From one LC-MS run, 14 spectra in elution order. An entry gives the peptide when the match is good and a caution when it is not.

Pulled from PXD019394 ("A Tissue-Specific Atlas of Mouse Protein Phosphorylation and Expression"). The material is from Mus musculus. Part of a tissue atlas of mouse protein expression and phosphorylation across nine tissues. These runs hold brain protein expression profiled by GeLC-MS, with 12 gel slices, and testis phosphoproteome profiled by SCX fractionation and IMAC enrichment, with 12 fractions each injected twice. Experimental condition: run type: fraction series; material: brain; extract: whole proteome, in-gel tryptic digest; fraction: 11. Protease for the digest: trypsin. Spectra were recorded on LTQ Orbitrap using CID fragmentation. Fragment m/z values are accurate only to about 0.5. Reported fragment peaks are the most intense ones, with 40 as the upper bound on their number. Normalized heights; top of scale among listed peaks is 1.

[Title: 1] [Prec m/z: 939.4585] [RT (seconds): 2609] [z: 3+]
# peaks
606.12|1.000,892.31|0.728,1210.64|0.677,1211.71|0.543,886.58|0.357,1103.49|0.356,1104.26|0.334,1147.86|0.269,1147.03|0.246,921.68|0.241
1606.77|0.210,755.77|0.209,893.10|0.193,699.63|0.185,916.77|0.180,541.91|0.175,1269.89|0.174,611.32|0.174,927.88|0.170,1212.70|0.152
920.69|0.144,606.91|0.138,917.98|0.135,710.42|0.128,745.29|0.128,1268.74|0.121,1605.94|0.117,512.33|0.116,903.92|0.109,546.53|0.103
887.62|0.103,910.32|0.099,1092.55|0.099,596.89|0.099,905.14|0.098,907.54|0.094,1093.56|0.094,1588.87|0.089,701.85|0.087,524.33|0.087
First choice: AAHDESPGN(+0.98)NVVDISVPPTTDGQRPNK - long shot, 25% / AAHDESPGNN(+0.98)VVDISVPPTTDGQRPNK - long shot, 20% / AAHDESPGNNVVDISVPPTTDGQRPNK as its M+1 isotope - long shot, 20% / AAHDESPGNNVVDISVPPTTDGQRPN(+0.98)K - long shot, 10%
Interpreted peaks, taking the likeliest candidate: y11 at 1210.64, y11^2+ at 606.12, y14^2+ at 755.77, y21^2+ at 1103.49, y22^2+ at 1147.03, b5 at 524.33, b6 at 611.32, b12^2+ at 596.89, b16 at 1606.77, b14-H2O^2+ at 701.85, b15-H2O^2+ at 745.29, b16-H2O at 1588.87, y25^3+ or b18-H2O^2+ at 892.31

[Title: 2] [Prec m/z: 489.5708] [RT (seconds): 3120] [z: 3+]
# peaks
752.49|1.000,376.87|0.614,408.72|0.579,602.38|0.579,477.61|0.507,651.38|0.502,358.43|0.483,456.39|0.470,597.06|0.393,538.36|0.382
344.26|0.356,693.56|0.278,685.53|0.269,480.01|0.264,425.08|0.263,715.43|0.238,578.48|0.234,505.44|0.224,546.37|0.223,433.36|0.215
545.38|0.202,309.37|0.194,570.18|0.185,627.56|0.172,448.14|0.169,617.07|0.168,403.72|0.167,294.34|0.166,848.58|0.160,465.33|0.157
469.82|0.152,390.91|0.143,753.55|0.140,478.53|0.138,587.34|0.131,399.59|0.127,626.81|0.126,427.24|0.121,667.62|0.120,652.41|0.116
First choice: N(+0.98)KDDQITLDEFK - likely, 75% / NKDDQ(+0.98)ITLDEFK - long shot, 15%
The peaks do not settle the modification site.
Interpreted peaks, taking the likeliest candidate: y2 at 294.34, y4 at 538.36, y5 at 651.38, y6 at 752.49, y6^2+ at 376.87, y7^2+ at 433.36, b5 at 602.38, b6 at 715.43, b6^2+ at 358.43, b7^2+ at 408.72, b8^2+ at 465.33, b10^2+ at 587.34, b10-H2O^2+ at 578.48, y5 isotope at 652.41, y6 isotope at 753.55

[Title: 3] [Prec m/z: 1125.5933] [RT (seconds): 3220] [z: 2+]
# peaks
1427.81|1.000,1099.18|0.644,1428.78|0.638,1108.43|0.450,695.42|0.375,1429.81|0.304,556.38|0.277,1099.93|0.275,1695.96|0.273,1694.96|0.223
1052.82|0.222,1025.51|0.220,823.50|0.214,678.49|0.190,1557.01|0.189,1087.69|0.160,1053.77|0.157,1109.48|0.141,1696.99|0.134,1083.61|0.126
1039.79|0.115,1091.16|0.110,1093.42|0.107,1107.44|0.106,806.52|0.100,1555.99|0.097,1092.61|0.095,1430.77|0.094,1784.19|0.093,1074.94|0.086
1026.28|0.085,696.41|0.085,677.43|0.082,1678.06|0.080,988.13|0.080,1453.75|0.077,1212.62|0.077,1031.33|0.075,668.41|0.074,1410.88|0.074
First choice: SNHENLKPQYLEQLPAQLK - very likely, 90%
Modified residues: none | Elemental formula: C100H160N28O31 | Cleavages seen: 6 of 18 | Residues the ladder does not order: S1-L6, P8-Y10, L11-E12, Q13-L14, P15-L18
Interpreted peaks: y5 at 556.38, y9 at 1039.79, y12 at 1427.81, y13 at 1555.99, b6 at 695.42, b7 at 823.50, b12 at 1453.75, b14 at 1694.96, b18^2+ at 1052.82, y12-NH3 at 1410.88, b6-H2O at 677.43, b6-NH3 at 678.49, b7-NH3 at 806.52, b6 isotope at 696.41, y12 isotope at 1428.78, b14 isotope at 1695.96

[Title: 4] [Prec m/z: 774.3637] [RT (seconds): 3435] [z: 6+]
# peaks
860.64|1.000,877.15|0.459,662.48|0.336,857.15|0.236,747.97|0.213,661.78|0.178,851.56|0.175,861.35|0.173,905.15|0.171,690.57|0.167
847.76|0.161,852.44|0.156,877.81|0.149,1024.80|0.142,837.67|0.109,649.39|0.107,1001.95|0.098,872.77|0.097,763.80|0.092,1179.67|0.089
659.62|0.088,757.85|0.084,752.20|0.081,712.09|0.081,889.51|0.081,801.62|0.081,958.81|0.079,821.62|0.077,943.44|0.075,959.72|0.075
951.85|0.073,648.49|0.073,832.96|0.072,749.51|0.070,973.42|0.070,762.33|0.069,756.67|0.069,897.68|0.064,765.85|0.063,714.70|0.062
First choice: DDDTQ(+0.98)WLTYWVVYGVFSIAEFFSDLFLSWFPFYYMLK as its M+1 isotope - long shot, 25% / DDDTQWLTYWVVYGVFSIAEFFSDLFLSWFPFYYMLK as its M+2 isotope - long shot, 25%
Either deamidation, or the instrument picked a heavier isotope.
Interpreted peaks, taking the likeliest candidate: y11^2+ at 747.97, y12^2+ at 821.62, b6 at 762.33, y7-H2O at 943.44

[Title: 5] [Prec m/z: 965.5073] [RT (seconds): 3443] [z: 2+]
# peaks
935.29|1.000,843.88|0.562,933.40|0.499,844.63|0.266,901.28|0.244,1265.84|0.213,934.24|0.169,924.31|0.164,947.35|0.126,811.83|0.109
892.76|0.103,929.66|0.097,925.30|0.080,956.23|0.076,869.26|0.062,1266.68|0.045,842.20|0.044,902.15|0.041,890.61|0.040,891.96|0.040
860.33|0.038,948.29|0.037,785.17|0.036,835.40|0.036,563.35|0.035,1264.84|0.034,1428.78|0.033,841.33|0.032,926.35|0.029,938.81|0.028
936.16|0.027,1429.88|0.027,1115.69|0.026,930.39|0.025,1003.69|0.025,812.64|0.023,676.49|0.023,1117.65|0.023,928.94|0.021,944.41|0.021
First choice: KN(+0.98)GGLGHM(+15.99)NITLLSDITK as its M+1 isotope - very likely, 85%
Modified residues: deamidation on N2 and oxidation on M8 | Elemental formula: C82H141N23O28S | Cleavages seen: 8 of 17 | Residues the ladder does not order: G3-H7, T11-L12, S14-K18
Interpreted peaks: y5 at 563.35, y6 at 676.49, y8 at 890.61, y9 at 1003.69, y10 at 1117.65, y11 at 1264.84, y16^2+ at 843.88, y17^2+ at 901.28, precursor-H2O^2+ at 956.23

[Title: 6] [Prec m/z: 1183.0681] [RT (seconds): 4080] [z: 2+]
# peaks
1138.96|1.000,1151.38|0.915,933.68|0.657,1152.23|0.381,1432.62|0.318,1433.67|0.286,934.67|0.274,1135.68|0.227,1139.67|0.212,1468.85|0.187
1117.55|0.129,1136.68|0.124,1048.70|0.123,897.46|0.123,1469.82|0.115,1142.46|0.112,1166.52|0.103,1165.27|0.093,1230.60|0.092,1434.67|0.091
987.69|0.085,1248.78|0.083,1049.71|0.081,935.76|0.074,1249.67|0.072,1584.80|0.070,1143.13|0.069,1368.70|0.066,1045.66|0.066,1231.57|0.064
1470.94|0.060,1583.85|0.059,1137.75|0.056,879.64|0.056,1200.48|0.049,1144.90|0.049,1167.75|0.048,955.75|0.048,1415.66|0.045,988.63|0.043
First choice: IYDM(+15.99)DKDGYISN(+0.98)GELFQVLK - very likely, 90%
Modified residues: oxidation on M4 and deamidation on N12 | Elemental formula: C106H161N23O36S | Cleavages seen: 7 of 19 | Residues the ladder does not order: I1-D3, M4-K6, G8-Y9, G13-K20
Interpreted peaks: y8 at 933.68, y9 at 1048.70, y10 at 1135.68, y11 at 1248.78, y13 at 1468.85, y14 at 1583.85, y17^2+ at 987.69, b7 at 897.46, b9 at 1117.55, b10 at 1230.60, b12 at 1432.62, b12-NH3 at 1415.66, y8 isotope at 934.67, y9 isotope at 1049.71, y10 isotope at 1136.68, b10 isotope at 1231.57, y11 isotope at 1249.67, b12 isotope at 1433.67, y13 isotope at 1469.82, y14 isotope at 1584.80

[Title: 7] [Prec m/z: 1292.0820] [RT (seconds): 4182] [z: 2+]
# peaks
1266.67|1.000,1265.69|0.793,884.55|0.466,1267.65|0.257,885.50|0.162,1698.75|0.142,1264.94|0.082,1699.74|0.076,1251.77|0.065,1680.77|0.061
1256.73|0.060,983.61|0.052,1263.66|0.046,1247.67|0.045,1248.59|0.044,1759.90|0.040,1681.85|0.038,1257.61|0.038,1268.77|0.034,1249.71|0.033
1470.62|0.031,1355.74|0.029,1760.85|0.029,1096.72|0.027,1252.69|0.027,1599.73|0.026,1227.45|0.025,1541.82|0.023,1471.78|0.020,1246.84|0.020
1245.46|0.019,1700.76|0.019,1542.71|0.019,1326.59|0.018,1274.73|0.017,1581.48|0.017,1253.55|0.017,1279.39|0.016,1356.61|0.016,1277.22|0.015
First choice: YC(+57.02)VGDEVSMADVC(+57.02)LVPQVANAER as its M+1 isotope - very likely, 90%
Modified residues: carbamidomethylation on C2 and carbamidomethylation on C13 | Elemental formula: C107H172N30O38S3 | Cleavages seen: 7 of 22 | Residues the ladder does not order: Y1-V7, S8-M9, A10-D11, P16-R23
Interpreted peaks: y8 at 884.55, y9 at 983.61, y10 at 1096.72, y11 at 1256.73, y12 at 1355.74, y14 at 1541.82, y16 at 1759.90, b11 at 1227.45, b12 at 1326.59, b14 at 1599.73, b15 at 1698.75, b15-H2O at 1680.77, y8 isotope at 885.50, y11 isotope at 1257.61, y12 isotope at 1356.61, y14 isotope at 1542.71, b15-H2O isotope at 1681.85, b15 isotope at 1699.74, y16 isotope at 1760.85

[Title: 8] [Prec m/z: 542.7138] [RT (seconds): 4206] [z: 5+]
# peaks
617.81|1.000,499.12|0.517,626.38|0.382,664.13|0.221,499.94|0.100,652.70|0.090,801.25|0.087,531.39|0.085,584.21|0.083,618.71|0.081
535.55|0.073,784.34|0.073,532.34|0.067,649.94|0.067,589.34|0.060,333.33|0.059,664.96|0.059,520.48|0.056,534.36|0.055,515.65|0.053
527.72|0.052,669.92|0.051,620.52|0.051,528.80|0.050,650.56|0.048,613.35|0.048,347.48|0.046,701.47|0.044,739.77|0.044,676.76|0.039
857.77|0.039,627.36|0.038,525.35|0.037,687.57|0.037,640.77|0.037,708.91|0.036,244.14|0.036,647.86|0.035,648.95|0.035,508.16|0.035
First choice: NELHNLLDKPQLQGIPVLVLGN(+0.98)KR - toss-up, 55%
Interpreted peaks: y6 at 687.57, y9^2+ at 499.12, y11^2+ at 584.21, y12^2+ at 647.86, y17^3+ at 626.38, y18^3+ at 664.13, b2 at 244.14, b14^2+ at 801.25

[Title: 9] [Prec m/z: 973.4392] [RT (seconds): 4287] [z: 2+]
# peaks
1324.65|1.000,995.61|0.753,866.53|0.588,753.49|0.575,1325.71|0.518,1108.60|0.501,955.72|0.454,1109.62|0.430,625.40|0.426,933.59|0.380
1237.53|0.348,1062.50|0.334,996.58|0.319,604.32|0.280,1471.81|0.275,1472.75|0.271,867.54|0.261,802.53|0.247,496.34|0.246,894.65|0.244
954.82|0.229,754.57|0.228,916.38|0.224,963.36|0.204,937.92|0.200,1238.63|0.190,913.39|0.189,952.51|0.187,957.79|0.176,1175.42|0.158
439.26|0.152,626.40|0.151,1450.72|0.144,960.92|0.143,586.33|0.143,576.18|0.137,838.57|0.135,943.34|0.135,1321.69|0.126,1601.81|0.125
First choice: EN(+0.98)TEFSELELQEWYK - likely, 80%
Interpreted peaks: y3 at 496.34, y4 at 625.40, y5 at 753.49, y6 at 866.53, y7 at 995.61, y8 at 1108.60, y9 at 1237.53, y10 at 1324.65, y11 at 1471.81, b11 at 1321.69, b12 at 1450.72, b5-H2O at 604.32, b9-H2O at 1062.50, y4 isotope at 626.40, y5 isotope at 754.57, y6 isotope at 867.54, y7 isotope at 996.58, y8 isotope at 1109.62, y9 isotope at 1238.63, y10 isotope at 1325.71, y11 isotope at 1472.75

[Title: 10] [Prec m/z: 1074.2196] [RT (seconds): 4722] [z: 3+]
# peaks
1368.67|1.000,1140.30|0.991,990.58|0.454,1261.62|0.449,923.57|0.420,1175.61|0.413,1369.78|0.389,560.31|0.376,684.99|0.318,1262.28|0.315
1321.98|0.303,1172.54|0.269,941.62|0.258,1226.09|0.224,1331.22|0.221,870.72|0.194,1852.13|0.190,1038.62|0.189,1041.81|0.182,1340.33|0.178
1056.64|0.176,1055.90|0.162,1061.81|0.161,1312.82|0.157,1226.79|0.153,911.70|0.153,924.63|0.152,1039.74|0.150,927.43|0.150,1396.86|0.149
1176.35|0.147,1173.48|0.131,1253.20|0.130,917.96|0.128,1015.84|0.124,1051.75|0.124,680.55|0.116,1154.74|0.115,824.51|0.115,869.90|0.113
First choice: EVTVLGVATAPTQVLSN(+0.98)GIPVSNFTYSPDNK as its M+1 isotope - very likely, 85%
Modified residues: deamidation on N17 | Elemental formula: C143H227N35O49 | Cleavages seen: 11 of 30 | Residues the ladder does not order: E1-V7, T12-V14, L15-G18, P20-V21, S22-F24, T25-Y26, S27-K31
Interpreted peaks: y5 at 560.31, y7 at 824.51, y10 at 1172.54, y12 at 1368.67, y12^2+ at 684.99, y17^2+ at 927.43, y21^2+ at 1140.30, y22^2+ at 1175.61, y23^2+ at 1226.09, y24^2+ at 1261.62, b10 at 941.62, b11 at 1038.62, b18^2+ at 869.90, b19 at 1852.13, b10-H2O at 923.57, b21-H2O^2+ at 1015.84, b26-H2O^2+ at 1321.98, b10-H2O isotope at 924.63, b11 isotope at 1039.74, y10 isotope at 1173.48, y12 isotope at 1369.78

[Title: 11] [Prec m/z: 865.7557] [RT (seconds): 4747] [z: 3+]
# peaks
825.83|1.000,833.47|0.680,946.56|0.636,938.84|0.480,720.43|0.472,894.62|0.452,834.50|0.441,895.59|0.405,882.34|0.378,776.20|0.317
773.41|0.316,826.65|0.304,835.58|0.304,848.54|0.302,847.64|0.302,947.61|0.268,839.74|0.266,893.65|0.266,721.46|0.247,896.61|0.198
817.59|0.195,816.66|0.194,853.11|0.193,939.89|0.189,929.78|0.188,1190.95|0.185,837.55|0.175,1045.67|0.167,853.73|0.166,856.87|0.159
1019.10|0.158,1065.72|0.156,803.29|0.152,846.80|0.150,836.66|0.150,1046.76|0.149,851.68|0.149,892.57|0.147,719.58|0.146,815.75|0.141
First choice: TDMESSKEPGLFDLVIIN(+0.98)DDLDK - toss-up, 50%
Interpreted peaks: y6 at 720.43, y7 at 833.47, y8 at 946.56, y9 at 1045.67, b13^2+ at 719.58, b14^2+ at 776.20, b15^2+ at 825.83, b16^2+ at 882.34, b17^2+ at 938.84, y6 isotope at 721.46, y7 isotope at 834.50, y8 isotope at 947.61

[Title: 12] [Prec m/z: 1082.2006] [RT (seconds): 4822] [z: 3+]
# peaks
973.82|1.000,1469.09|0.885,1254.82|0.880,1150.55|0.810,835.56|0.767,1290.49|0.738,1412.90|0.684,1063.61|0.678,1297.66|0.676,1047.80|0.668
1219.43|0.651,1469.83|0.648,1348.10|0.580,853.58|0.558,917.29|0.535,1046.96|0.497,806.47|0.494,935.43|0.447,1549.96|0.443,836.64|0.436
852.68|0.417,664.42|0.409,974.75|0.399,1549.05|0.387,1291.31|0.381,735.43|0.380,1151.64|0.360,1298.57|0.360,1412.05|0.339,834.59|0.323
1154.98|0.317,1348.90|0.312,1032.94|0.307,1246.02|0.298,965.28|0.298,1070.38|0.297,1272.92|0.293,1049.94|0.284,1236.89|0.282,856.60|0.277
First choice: LELC(+57.02)AVHALNN(+0.98)VLQEQLFSQEAADEIC(+57.02)K as its M+1 isotope - long shot, 30% / LELC(+57.02)AVHALN(+0.98)NVLQEQLFSQEAADEIC(+57.02)K as its M+1 isotope - long shot, 25% / LELC(+57.02)AVHALNNVLQEQLFSQEAADEIC(+57.02)K as its M+2 isotope - long shot, 20% / LELC(+57.02)AVHALNNVLQ(+0.98)EQLFSQEAADEIC(+57.02)K as its M+1 isotope - long shot, 5%
Either deamidation, or the instrument picked a heavier isotope.
Interpreted peaks, taking the likeliest candidate: y5 at 664.42, y6 at 735.43, y7 at 806.47, y8 at 935.43, y9 at 1063.61, y10 at 1150.55, y11 at 1297.66, y14^2+ at 834.59, b18^2+ at 1047.80, b20^2+ at 1154.98, b24^2+ at 1348.10, b25^2+ at 1412.90, b17-H2O^2+ at 965.28, b22-H2O^2+ at 1246.02, b15^2+ or y22^3+ at 853.58, y10 isotope at 1151.64, y11 isotope at 1298.57

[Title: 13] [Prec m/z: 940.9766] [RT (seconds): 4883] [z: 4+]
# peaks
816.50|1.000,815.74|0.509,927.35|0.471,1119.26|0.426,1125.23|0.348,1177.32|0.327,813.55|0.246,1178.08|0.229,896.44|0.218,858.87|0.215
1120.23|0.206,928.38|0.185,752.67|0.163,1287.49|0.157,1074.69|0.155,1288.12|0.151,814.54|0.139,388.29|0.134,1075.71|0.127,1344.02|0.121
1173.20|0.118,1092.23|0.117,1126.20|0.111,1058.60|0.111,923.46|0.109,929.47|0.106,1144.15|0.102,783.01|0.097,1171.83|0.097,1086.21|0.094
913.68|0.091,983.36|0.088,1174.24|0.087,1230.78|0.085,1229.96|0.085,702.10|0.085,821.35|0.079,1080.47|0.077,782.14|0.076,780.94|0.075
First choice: RLN(+0.98)SKPQDLTDAYGPPSN(+0.98)FLEIDIFNPQTVGVGR - long shot, 25% / RLN(+0.98)SKPQDLTDAYGPPSNFLEIDIFN(+0.98)PQTVGVGR - long shot, 15% / RLNSKPQ(+0.98)DLTDAYGPPSN(+0.98)FLEIDIFNPQTVGVGR - long shot, 10% / RLN(+0.98)SKPQDLTDAYGPPSNFLEIDIFNPQ(+0.98)TVGVGR - long shot, 5%
The peaks do not settle the modification site.
Interpreted peaks, taking the likeliest candidate: y4 at 388.29, y8 at 813.55, y9 at 927.35, y10 at 1074.69, b13^2+ at 752.67, b14^2+ at 780.94, b21^3+ at 783.01, b23^2+ at 1287.49, b23^3+ at 858.87, b30^3+ at 1125.23, b32^3+ at 1177.32, b8-NH3 at 923.46, y20-H2O^2+ or b29^3+ at 1092.23, y8 isotope at 814.54, y9 isotope at 928.38, y10 isotope at 1075.71

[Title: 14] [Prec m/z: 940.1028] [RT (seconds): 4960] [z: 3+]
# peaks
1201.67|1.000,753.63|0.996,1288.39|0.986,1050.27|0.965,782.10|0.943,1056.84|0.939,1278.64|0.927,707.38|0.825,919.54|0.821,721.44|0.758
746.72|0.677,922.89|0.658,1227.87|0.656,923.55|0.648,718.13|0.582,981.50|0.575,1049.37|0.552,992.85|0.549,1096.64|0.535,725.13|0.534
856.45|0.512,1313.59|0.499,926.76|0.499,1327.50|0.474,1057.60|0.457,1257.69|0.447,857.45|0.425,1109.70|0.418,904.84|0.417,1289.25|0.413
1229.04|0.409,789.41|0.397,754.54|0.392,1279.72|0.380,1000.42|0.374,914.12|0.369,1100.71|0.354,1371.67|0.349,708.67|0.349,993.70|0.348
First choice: AIHMALDC(+57.02)C(+57.02)GIAGPLEQFISDTC(+71.04)PK - long shot, 35%
Interpreted peaks: y6 at 721.44, y8 at 981.50, y9 at 1109.70, y12^2+ at 725.13, y13^2+ at 753.63, b12 at 1313.59, b17^2+ at 919.54, b18^2+ at 992.85, b19^2+ at 1049.37, b23^2+ at 1288.39